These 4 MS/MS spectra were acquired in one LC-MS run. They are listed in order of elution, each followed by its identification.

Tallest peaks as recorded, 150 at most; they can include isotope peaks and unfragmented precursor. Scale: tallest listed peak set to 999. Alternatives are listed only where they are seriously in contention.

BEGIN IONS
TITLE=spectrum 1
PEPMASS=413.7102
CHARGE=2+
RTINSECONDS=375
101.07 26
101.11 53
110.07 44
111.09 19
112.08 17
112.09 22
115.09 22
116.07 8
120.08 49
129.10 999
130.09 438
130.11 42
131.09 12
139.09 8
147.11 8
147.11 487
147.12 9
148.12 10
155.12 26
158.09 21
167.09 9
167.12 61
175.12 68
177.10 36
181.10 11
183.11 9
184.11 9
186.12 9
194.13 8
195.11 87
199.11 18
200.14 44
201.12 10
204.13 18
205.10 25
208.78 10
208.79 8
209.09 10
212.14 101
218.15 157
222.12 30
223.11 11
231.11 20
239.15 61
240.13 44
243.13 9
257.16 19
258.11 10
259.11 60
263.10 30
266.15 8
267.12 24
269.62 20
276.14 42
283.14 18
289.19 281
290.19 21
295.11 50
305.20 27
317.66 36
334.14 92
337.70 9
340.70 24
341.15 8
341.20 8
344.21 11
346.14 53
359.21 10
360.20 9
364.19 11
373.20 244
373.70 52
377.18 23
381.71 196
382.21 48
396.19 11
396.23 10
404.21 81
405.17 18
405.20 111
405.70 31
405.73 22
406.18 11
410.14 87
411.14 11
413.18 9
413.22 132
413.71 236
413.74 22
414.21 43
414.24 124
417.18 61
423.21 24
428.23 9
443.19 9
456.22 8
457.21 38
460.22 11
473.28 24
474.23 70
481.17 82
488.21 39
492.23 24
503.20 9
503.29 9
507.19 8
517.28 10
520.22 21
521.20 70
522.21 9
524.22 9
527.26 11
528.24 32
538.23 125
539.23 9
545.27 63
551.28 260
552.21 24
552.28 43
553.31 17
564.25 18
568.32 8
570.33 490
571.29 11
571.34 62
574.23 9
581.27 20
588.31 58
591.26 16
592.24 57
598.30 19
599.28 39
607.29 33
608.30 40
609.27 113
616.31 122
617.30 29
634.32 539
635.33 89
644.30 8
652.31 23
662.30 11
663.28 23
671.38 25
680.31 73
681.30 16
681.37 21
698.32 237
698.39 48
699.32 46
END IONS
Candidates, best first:
1. KM(ox)FDAAK [99%]
Calculated monoisotopic mass: 825.4055 Da; Bond coverage: 6 of 6; Order taken from the database: none
Assignments: 101.11 a1, 120.08 Imm-F, 129.10 y1-H2O, 130.09 y1-NH3, 130.11 y1-H2O iso1, 131.09 y1-NH3 iso1, 147.11 y1, 148.12 y1 iso1, 200.14 y2-H2O, 201.12 y2-NH3, 212.14 b2-CH4SO, 218.15 y2, 258.11 int(DAA), 259.11 b2-NH3, 269.62 b4^2+, 276.14 b2, 289.19 y3, 290.19 y3 iso1, 334.14 int(FDA), 341.15 y6-NH3^2+, 359.21 b3-CH4SO, 381.71 p-CH4SO^2+, 382.21 p-CH4SO^2+ iso1, 404.21 y4, 405.20 p-NH3^2+, 405.70 p-NH3^2+ iso1, 410.14 int(M(ox)FD), 411.14 int(M(ox)FD) iso1, 413.71 p^2+, 414.21 p^2+ iso1, 423.21 b3, 474.23 b4-CH4SO, 481.17 int(M(ox)FDA), 520.22 b4-H2O, 521.20 b4-NH3, 522.21 b4-NH3 iso1, 538.23 b4, 539.23 b4 iso1, 545.27 b5-CH4SO, 551.28 y5, 552.28 y5 iso1, 581.27 a5, 591.26 b5-H2O, 592.24 b5-NH3, 609.27 b5, 616.31 b6-CH4SO, 634.32 y6-CH4SO, 635.33 y6-CH4SO iso1, 652.31 a6, 662.30 b6-H2O, 663.28 b6-NH3, 680.31 b6, 681.30 b6 iso1, 698.32 y6, 699.32 y6 iso1

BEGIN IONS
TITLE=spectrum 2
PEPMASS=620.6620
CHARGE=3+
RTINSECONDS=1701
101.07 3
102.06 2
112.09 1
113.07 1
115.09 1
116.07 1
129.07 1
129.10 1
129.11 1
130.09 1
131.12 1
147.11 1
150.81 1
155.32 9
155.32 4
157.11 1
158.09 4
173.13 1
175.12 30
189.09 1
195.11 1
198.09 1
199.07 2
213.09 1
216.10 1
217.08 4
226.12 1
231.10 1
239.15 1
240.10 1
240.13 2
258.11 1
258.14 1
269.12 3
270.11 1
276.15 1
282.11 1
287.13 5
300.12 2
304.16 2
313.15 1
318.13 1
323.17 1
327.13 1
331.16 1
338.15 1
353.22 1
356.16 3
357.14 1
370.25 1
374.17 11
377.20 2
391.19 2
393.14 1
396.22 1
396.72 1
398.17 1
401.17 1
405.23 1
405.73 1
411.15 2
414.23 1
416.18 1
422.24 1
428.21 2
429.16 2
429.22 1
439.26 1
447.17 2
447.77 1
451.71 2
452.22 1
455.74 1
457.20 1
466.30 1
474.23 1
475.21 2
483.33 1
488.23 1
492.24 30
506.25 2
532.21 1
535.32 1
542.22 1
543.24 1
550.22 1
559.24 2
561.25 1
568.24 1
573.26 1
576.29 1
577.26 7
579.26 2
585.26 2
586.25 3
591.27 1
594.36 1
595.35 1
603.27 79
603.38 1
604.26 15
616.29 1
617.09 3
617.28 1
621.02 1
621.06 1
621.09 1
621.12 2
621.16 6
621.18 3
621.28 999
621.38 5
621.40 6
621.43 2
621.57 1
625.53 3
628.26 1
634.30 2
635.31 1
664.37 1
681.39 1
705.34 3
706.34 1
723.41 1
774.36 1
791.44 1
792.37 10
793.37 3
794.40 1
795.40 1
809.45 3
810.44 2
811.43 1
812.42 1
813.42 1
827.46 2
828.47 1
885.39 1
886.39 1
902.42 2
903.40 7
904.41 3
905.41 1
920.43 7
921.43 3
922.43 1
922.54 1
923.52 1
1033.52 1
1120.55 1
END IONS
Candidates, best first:
1. QKLLEQSIQSAQETEK [99%]
Calculated monoisotopic mass: 1858.9636 Da; Bond coverage: 12 of 15; Order taken from the database: Q1-L3, E5-Q6
Assignments: 101.07 a1, 102.06 Imm-E, 129.10 y1-H2O, 130.09 y1-NH3, 147.11 y1, 239.15 b2-H2O, 240.13 b2-NH3, 258.14 y2-H2O, 276.15 y2, 353.22 b3-NH3, 370.25 b3, 377.20 y3, 405.23 b7-H2O^2+, 405.73 b7-NH3^2+, 414.23 b7^2+, 451.71 y8-H2O^2+, 452.22 y8-H2O^2+ iso1, 466.30 b4-NH3, 483.33 b4, 488.23 y4-H2O, 506.25 y4, 594.36 b5-H2O, 595.35 b5-NH3, 616.29 y5-H2O, 617.28 y5-NH3, 634.30 y5, 635.31 y5 iso1, 705.34 y6, 706.34 y6 iso1, 723.41 b6-NH3, 774.36 y7-H2O, 792.37 y7, 793.37 y7 iso1, 809.45 b7-H2O, 810.44 b7-NH3, 827.46 b7, 828.47 b7 iso1, 902.42 y8-H2O, 903.40 y8-NH3, 904.41 y8-NH3 iso1, 905.41 y8-NH3 iso2, 920.43 y8, 921.43 y8 iso1, 922.43 y8 iso2, 922.54 b8-H2O, 923.52 b8-NH3, 1033.52 y9, 1120.55 y10

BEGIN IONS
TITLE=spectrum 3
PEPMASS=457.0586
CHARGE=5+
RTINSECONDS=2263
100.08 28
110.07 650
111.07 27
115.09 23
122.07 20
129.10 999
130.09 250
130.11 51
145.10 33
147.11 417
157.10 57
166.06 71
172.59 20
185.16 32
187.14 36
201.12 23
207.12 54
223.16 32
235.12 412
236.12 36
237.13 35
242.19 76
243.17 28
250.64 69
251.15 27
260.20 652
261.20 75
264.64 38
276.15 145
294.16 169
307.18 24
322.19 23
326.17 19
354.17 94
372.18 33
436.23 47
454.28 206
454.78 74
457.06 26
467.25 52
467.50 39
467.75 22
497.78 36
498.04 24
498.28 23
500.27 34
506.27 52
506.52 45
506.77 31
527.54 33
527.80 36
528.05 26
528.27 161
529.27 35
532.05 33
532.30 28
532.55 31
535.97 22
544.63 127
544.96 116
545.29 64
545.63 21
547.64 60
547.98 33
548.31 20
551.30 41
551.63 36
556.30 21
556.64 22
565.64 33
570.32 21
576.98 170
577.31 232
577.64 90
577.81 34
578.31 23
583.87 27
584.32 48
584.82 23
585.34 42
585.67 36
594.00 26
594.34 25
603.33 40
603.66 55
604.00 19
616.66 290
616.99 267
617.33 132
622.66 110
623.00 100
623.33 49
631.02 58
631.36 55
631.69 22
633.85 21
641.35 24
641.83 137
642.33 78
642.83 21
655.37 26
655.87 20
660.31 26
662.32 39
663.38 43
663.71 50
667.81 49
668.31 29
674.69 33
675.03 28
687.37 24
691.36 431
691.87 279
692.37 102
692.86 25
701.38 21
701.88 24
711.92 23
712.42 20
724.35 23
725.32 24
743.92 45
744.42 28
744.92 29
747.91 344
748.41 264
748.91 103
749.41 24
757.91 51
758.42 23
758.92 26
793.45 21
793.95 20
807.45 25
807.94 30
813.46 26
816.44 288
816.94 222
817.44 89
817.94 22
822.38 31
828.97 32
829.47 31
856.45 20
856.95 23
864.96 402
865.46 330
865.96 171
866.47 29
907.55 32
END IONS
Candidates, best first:
1. GVHPHIVEMDRRPGIIVDLK [99%]
Calculated monoisotopic mass: 2280.2525 Da; Bond coverage: 10 of 19; Order taken from the database: G1-V2, V7-D10, R11-I15, V17-D18
Assignments: 110.07 Imm-H, 111.07 Imm-H iso1, 129.10 a2, 130.09 y1-NH3, 130.11 a2 iso1, 147.11 y1, 157.10 b2, 207.12 int(HP-CO), 223.16 int(HI-CO), 235.12 int(HP), 236.12 int(HP) iso1, 237.13 int(VH), 242.19 y2-H2O, 243.17 y2-NH3, 251.15 int(HI), 260.20 y2, 261.20 y2 iso1, 264.64 b5^2+, 276.15 b3-H2O, 294.16 b3, 372.18 int(HPH), 457.06 p^5+, 500.27 a5, 528.27 b5, 529.27 b5 iso1, 547.64 y14^3+, 547.98 y14^3+ iso1, 548.31 y14^3+ iso2, 565.64 b15^3+, 583.87 y10^2+, 585.34 y15^3+, 585.67 y15^3+ iso1, 603.33 b16^3+, 603.66 b16^3+ iso1, 604.00 b16^3+ iso2, 631.02 y16^3+, 631.36 y16^3+ iso1, 631.69 y16^3+ iso2, 641.35 b6, 663.38 y17^3+, 674.69 b18^3+, 675.03 b18^3+ iso1

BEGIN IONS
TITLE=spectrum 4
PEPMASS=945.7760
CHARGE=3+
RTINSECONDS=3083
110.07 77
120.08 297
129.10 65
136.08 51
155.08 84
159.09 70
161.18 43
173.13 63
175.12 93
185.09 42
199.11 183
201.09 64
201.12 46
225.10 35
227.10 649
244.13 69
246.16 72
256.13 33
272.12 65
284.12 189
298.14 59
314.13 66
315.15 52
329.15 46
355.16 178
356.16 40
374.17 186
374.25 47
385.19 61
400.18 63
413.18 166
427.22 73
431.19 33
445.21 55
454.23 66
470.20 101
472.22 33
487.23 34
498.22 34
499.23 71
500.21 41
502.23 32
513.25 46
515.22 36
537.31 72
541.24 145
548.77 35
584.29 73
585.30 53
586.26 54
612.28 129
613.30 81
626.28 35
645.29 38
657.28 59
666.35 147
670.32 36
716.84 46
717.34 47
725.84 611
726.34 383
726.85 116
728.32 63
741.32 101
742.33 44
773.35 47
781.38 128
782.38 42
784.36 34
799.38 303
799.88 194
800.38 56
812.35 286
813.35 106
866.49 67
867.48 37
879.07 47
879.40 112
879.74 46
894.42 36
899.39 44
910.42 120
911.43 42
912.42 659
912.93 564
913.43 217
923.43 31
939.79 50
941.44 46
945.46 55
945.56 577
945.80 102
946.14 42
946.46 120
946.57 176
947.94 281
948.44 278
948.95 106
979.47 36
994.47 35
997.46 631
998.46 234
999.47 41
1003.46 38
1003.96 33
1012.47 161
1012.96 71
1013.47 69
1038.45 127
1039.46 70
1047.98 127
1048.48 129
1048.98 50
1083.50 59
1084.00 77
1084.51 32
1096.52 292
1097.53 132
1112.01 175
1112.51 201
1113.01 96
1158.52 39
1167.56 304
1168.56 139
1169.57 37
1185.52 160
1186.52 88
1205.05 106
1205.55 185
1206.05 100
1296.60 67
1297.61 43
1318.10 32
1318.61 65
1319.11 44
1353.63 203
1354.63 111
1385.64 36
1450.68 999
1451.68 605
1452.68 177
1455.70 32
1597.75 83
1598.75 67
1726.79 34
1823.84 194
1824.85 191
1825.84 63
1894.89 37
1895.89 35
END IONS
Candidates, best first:
1. LSPEWGAAEAPEFPGEAVSEDEYKAR [99%]
Calculated monoisotopic mass: 2834.3035 Da; Bond coverage: 22 of 25; Order taken from the database: L1-S2, P3-E4, A8-E9
Assignments: 120.08 Imm-F, 136.08 Imm-Y, 155.08 int(PG), 159.09 Imm-W, 173.13 a2, 175.12 y1, 185.09 int(SP), 199.11 int(PE-CO), 201.09 int(AE), 201.12 b2, 227.10 int(PE), 246.16 y2, 272.12 int(AAE), 284.12 int(PGE), 298.14 int(EAP), 314.13 int(SPE), 315.15 int(WGA), 329.15 int(GAAE), 355.16 int(PGEA), 356.16 int(PGEA) iso1, 374.17 int(PEF), 374.25 y3, 413.18 int(PEW), 427.22 b4, 431.19 int(EFPG), 445.21 int(APEF), 454.23 int(PGEAV), 470.20 int(PEWG), 499.23 y8^2+, 500.21 int(SPEW), 537.31 y4, 541.24 int(PEWGA), 548.77 y9^2+, 584.29 y10^2+, 585.30 a5, 612.28 int(PEWGAA), 613.30 b5, 657.28 int(PEFPGE), 666.35 y5, 670.32 b6, 716.84 y13-H2O^2+, 717.34 y13-H2O^2+ iso1, 725.84 y13^2+, 726.34 y13^2+ iso1, 726.85 y13^2+ iso2, 781.38 y6, 782.38 y6 iso1, 799.38 y14^2+, 799.88 y14^2+ iso1, 800.38 y14^2+ iso2, 879.07 y24^3+, 879.40 y24^3+ iso1, 879.74 y24^3+ iso2, 910.42 y7, 911.43 y7 iso1, 912.42 y16^2+, 912.93 y16^2+ iso1, 913.43 y16^2+ iso2, 923.43 b9-H2O, 941.44 b9, 947.94 y17^2+, 948.44 y17^2+ iso1, 948.95 y17^2+ iso2, 994.47 b10-H2O, 997.46 y8, 998.46 y8 iso1, 999.47 y8 iso2, 1003.46 y18-H2O^2+, 1003.96 y18-H2O^2+ iso1, 1012.47 b10, 1013.47 b10 iso1, 1047.98 y19^2+, 1048.48 y19^2+ iso1, 1048.98 y19^2+ iso2, 1083.50 y20^2+, 1084.00 y20^2+ iso1, 1084.51 y20^2+ iso2, 1096.52 y9, 1097.53 y9 iso1, 1112.01 y21^2+, 1112.51 y21^2+ iso1, 1113.01 y21^2+ iso2, 1167.56 y10, 1168.56 y10 iso1, 1169.57 y10 iso2, 1205.05 y22^2+, 1205.55 y22^2+ iso1, 1206.05 y22^2+ iso2, 1296.60 y11, 1297.61 y11 iso1, 1318.10 y24^2+, 1318.61 y24^2+ iso1, 1319.11 y24^2+ iso2, 1353.63 y12, 1354.63 y12 iso1, 1385.64 b13, 1450.68 y13, 1451.68 y13 iso1, 1452.68 y13 iso2, 1597.75 y14, 1598.75 y14 iso1, 1726.79 y15, 1823.84 y16, 1824.85 y16 iso1, 1825.84 y16 iso2, 1894.89 y17, 1895.89 y17 iso1

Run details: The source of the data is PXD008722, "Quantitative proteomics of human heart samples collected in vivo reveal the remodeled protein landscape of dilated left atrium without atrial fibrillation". Taxonomy: Homo sapiens. Sample details: material: right atrium biopsy; clinical group: mitral valve regurgitation; fraction: 1. Digestion: trypsin. Peptides were fragmented with HCD and the spectra were recorded on Q Exactive.